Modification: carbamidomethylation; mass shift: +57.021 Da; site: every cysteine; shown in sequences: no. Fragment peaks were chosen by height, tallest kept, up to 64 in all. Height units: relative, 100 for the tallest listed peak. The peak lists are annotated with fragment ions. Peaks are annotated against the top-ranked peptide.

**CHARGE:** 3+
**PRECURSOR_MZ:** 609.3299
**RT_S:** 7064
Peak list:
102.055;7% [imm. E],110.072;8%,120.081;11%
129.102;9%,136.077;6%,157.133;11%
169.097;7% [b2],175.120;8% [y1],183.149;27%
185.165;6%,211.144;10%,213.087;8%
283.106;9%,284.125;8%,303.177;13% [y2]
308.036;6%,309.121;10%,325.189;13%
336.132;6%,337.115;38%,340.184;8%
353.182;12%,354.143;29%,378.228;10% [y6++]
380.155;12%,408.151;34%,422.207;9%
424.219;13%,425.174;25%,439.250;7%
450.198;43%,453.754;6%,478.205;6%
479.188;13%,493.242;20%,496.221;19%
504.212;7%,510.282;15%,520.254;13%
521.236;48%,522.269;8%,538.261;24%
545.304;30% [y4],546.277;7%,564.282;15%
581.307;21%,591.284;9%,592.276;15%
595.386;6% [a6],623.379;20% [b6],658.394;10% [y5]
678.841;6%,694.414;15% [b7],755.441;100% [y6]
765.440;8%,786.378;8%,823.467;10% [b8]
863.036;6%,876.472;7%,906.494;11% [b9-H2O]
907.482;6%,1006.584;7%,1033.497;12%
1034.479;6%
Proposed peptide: APIEVLAETM[+15.9949]PILEQR - firm, 99%
Modified residues: oxidation on M10
Molecular formula: C80H136N20O26S
Monoisotopic mass: 1824.9655 Da
Mass error: +1.3 ppm
Explained intensity: 26%
Backbone bonds with an ion: 9 of 15
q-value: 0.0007
Protein match: L-lactate dehydrogenase (cytochrome) (CYB2, P00175)
Protein positions: 463-478
Species: Saccharomyces cerevisiae
Observed mass: 1824.968 Da
Order not shown by the fragments: A1-P2, I3-L6, T9-M10, L13-E14

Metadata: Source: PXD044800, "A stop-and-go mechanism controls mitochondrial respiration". The biological source of the sample is Saccharomyces cerevisiae. Conditions of this sample: material: mitochondria. The enzyme used for digestion was trypsin. Analysis was carried out on Orbitrap Exploris 480.